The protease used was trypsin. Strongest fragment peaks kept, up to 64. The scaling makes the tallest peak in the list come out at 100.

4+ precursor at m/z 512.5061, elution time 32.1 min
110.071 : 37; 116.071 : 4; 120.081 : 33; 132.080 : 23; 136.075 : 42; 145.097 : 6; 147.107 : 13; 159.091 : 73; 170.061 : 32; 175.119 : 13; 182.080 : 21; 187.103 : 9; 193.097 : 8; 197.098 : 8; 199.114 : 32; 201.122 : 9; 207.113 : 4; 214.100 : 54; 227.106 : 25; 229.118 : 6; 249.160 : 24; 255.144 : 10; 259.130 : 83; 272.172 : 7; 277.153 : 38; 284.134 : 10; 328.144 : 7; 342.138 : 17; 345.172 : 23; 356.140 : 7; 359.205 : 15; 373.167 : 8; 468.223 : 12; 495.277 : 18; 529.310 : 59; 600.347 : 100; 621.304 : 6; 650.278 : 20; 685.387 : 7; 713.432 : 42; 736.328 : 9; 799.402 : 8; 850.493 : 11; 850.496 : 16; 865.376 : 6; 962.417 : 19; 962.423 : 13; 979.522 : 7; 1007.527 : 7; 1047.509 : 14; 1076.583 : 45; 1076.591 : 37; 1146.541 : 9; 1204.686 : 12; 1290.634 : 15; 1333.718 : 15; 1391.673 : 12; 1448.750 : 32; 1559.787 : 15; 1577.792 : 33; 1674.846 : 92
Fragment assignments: 110.071 [immonium H], 159.091 [immonium W], 175.119 [y1], 201.122 [internal IS], 255.144 [y2-NH3], 272.172 [y2], 345.172 [a2], 359.205 [y3], 373.167 [b2], 529.310 [y5], 600.347 [y6], 713.432 [y7], 850.493 [y8], 1076.583 [y10], 1204.686 [y11], 1333.718 [y12], 1448.750 [y13], 1559.787 [y14-H2O], 1577.792 [y14], 1674.846 [y15]
Hits:
1. WWPEDEKPEHLAGISPR (secure, 99%)
Mods: none; Chemical formula: C94H135N25O27; Monoisotopic mass: 2045.9959 Da; Precursor error: -0.3 ppm; Share of listed intensity explained: 47%; Stretches of unproven order: P8-E9, G13-I14